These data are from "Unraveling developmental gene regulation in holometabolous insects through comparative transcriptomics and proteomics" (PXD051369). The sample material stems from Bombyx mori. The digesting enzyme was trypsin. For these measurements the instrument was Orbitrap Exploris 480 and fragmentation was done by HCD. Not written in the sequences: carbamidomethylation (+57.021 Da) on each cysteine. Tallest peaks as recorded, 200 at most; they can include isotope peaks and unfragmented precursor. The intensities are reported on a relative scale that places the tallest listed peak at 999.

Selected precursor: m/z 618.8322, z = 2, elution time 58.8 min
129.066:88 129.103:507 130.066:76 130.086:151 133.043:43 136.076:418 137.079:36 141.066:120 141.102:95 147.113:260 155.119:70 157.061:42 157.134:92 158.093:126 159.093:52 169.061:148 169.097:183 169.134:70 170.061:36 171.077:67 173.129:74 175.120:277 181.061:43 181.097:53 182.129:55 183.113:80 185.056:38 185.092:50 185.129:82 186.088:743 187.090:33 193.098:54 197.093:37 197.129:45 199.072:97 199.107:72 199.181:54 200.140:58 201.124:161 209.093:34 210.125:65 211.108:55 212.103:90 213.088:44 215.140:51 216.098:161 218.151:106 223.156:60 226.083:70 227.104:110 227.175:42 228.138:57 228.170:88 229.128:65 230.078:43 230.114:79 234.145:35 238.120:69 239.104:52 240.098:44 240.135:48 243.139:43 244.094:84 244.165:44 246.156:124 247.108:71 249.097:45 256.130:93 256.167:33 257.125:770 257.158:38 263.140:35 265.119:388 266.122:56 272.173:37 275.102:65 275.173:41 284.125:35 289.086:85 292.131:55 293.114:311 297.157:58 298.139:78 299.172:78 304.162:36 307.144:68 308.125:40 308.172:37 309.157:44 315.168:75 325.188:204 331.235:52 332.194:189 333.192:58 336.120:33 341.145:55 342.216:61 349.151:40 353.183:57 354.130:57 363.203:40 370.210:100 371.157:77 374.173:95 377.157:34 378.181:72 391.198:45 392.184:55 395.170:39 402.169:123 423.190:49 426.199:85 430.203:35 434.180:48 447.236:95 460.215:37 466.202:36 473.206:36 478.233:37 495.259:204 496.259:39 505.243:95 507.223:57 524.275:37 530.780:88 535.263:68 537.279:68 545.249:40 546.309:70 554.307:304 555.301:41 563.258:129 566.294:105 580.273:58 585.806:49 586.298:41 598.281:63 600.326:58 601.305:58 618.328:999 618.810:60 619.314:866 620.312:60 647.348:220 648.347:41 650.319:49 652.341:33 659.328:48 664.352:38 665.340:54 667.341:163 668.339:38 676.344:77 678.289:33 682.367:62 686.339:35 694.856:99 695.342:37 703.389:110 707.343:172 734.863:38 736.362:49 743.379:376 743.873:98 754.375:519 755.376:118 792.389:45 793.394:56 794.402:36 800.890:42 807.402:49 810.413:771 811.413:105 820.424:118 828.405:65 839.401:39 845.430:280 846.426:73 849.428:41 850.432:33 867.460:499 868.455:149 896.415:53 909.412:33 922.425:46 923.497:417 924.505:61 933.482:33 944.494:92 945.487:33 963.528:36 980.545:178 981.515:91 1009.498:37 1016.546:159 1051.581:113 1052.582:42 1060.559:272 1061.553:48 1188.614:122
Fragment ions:
| m/z | ion |
|---|---|
| 147.113 | y_1 +K |
| 275.173 | y_2 +Q |
| 332.194 | y_3 +G |
| 495.259 | y_4 +Y |
| 566.294 | y_5 +A |
| 667.341 | y_6 +T |
| 754.375 | y_7 +S |
| 867.460 | y_8 +L |
| 980.545 | y_9 +L |
| 1051.581 | y_10 +A |
| 186.088 | b_2 +AN |
| 257.125 | b_3 +A |
| 370.210 | b_4 +L |
| 129.103 | y_1-H2O |
| 130.086 | y_1-NH3 |
| 315.168 | y_3-NH3 |
| 478.233 | y_4-NH3 |
| 650.319 | y_6-NH3 |
| 736.362 | y_7-H2O |
| 169.061 | b_2-NH3 |
| 240.098 | b_3-NH3 |
| 353.183 | b_4-NH3 |
| 944.494 | b_10-H2O |
| 158.093 | a_2 |
| 229.128 | a_3 |
| 342.216 | a_4 |
| 292.131 | int. AYG |
| 299.172 | int. NAL |
| 349.151 | int. YGQ |
| 423.190 | int. STAY |
| 136.076 | immonium Y |
| 137.079 | immonium Y+i |
| 187.090 | b_2+i |
| 496.259 | y_4+i |
| 668.339 | y_6+i |
| 755.376 | y_7+i |
| 868.455 | y_8+i |
| 1052.582 | y_10+i |
Best candidate: ANALLSTAYGQK
Reliability: firm
Modifications: none
Error: -0.9 ppm
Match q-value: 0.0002
Neutral mass: 1235.650 Da
Stretches of unproven order: A1-N2